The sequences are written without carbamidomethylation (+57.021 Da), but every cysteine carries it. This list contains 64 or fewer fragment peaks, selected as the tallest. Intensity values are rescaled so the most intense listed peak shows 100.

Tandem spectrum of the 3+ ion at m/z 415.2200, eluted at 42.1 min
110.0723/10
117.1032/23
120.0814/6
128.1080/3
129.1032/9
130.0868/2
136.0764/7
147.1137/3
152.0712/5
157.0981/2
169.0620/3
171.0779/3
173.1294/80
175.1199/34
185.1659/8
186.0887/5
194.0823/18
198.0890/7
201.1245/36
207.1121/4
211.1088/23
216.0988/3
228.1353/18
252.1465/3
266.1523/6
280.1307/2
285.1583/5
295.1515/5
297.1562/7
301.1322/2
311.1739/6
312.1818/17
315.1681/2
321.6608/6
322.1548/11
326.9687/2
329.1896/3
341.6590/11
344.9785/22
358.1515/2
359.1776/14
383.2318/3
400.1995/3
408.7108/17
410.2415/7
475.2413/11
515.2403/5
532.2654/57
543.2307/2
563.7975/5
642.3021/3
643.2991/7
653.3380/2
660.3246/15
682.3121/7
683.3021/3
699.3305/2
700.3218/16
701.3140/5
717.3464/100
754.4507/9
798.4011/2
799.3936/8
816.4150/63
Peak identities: {"y1": 175.1199, "y2": 312.1818, "y3": 475.2413, "y4": 532.2654, "y5": 660.3246, "y6": 717.3464, "y6++": 359.1776, "y7": 816.4150, "y7++": 408.7108, "b2": 228.1353, "b3": 315.1681, "y2-NH3": 295.1515, "y4-NH3": 515.2403, "y5-NH3": 643.2991, "y5-NH3++": 322.1548, "y6-NH3": 700.3218, "y7-NH3": 799.3936, "y7-NH3++": 400.1995, "y10-H2O++": 563.7975, "b2-NH3": 211.1088, "b3-H2O": 297.1562, "b4-H2O": 410.2415, "int VG-CO": 129.1032, "int VG": 157.0981, "int SI-CO": 173.1294, "int GQ": 186.0887, "int QS-H2O": 198.0890, "int SI": 201.1245, "int QS": 216.0988, "int VGQ": 285.1583, "int YH": 301.1322, "int GYH": 358.1515, "H immonium": 110.0723, "Y immonium": 136.0764}
Suggested sequence: VQSIVGQGYHR
Confidence in the match: 90%
Modifications: none | Formula: C54H86N18O16 | Explained intensity: 78% | Bonds covered: 9 of 10 | Species: Homo sapiens | Precursor neutral mass: 1242.638 Da

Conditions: Sample origin: Homo sapiens. Fragmentation mode: HCD.